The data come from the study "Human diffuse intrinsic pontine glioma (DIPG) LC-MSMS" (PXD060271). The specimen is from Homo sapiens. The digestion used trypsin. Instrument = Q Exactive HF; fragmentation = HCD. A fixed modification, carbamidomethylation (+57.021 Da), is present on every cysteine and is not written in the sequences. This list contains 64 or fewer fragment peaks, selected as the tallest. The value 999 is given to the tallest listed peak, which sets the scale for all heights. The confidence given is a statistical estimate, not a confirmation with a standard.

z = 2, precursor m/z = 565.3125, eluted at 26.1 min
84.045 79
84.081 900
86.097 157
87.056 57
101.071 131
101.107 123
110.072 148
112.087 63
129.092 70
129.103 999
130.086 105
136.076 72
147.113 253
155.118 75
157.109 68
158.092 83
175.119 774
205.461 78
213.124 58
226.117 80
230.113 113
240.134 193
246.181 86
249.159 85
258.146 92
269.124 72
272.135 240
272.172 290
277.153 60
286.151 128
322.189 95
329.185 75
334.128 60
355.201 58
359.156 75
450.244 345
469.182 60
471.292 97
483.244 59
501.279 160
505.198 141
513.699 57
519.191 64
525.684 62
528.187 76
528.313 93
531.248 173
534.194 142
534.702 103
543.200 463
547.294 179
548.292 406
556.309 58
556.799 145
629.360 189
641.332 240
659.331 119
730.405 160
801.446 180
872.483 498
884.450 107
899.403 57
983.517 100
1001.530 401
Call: KEAATTGPQVK - 99%
Modifications: none | Chemical formula: C48H84N14O17 | Calculated mass: 1128.6139 Da | Error: -3.0 ppm | Matched intensity: 49% | Bond coverage: 9 of 10 | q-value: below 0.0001 | Protein match: Zinc finger CCCH domain-containing protein 18 (ZC3H18, Q86VM9) | Protein positions: 500-510 | Organism: Homo sapiens
Marked peaks:
84.045 79 immonium E-H2O
84.081 900 immonium K-NH3
86.097 157 n/a
87.056 57 n/a
101.071 131 immonium Q
101.107 123 a1
110.072 148 n/a
112.087 63 n/a
129.092 70 n/a
129.103 999 y1-H2O
130.086 105 y1-NH3
136.076 72 n/a
147.113 253 y1
155.118 75 n/a
157.109 68 n/a
158.092 83 n/a
175.119 774 n/a
205.461 78 n/a
213.124 58 n/a
226.117 80 n/a
230.113 113 n/a
240.134 193 b2-H2O
246.181 86 y2
249.159 85 n/a
258.146 92 b2
269.124 72 n/a
272.135 240 n/a
272.172 290 n/a
277.153 60 n/a
286.151 128 n/a
322.189 95 n/a
329.185 75 b3
334.128 60 n/a
355.201 58 n/a
359.156 75 n/a
450.244 345 n/a
469.182 60 n/a
471.292 97 y4
483.244 59 n/a
501.279 160 n/a
505.198 141 n/a
513.699 57 n/a
519.191 64 n/a
525.684 62 n/a
528.187 76 n/a
528.313 93 y5
531.248 173 n/a
534.194 142 n/a
534.702 103 n/a
543.200 463 n/a
547.294 179 n/a
548.292 406 n/a
556.309 58 prec-H2O++
556.799 145 prec-NH3++
629.360 189 y6
641.332 240 b7-H2O
659.331 119 b7
730.405 160 y7
801.446 180 y8
872.483 498 y9
884.450 107 b9
899.403 57 n/a
983.517 100 b10
1001.530 401 y10